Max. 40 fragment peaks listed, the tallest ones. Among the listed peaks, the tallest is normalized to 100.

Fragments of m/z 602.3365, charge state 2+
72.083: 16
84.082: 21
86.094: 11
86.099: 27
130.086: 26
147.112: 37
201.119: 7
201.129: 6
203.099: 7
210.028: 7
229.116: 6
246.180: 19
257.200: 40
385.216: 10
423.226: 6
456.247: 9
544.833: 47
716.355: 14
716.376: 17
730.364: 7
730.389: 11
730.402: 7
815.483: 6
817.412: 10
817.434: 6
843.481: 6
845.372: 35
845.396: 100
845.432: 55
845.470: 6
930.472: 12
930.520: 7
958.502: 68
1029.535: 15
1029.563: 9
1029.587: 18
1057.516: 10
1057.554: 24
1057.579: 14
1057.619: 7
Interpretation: DLRAPYELVK
Assignment confidence: almost certain, 99%
Not ruled out: none
Modified residues: none | Error: -6.2 ppm | Intensity explained: 46% | Protein match: Pyridoxal 5'-phosphate synthase subunit PdxS (pdxS, A0ABN8V912) | Residues: 200-209 | Protein's organism: Streptomyces globisporus | Neutral mass: 1202.658 Da | Order not fixed by the main ion series: A4-Y6
Fragment annotation:
72.083: 16 imm. V
84.082: 21 imm. K-NH3
86.094: 11 imm. L/I
86.099: 27 unassigned
130.086: 26 y1-NH3
147.112: 37 y1
201.119: 7 unassigned
201.129: 6 unassigned
203.099: 7 unassigned
210.028: 7 unassigned
229.116: 6 b2
246.180: 19 y2
257.200: 40 unassigned
385.216: 10 b3
423.226: 6 unassigned
456.247: 9 unassigned
544.833: 47 y9++
716.355: 14 unassigned
716.376: 17 b6
730.364: 7 unassigned
730.389: 11 unassigned
730.402: 7 y6-H2O
815.483: 6 unassigned
817.412: 10 unassigned
817.434: 6 unassigned
843.481: 6 unassigned
845.372: 35 unassigned
845.396: 100 unassigned
845.432: 55 b7
845.470: 6 unassigned
930.472: 12 unassigned
930.520: 7 unassigned
958.502: 68 b8
1029.535: 15 unassigned
1029.563: 9 unassigned
1029.587: 18 unassigned
1057.516: 10 unassigned
1057.554: 24 unassigned
1057.579: 14 b9
1057.619: 7 unassigned

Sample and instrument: The analysed material came from Streptomyces globisporus. Sample details: material: mycelium; setting: rhizosphere isolate of wild medicinal plants; medium: ISP-4 broth; time: 3 days growth; extract: intracellular proteins, tryptic digest. The protease here was trypsin. These spectra were measured on TripleTOF 5600.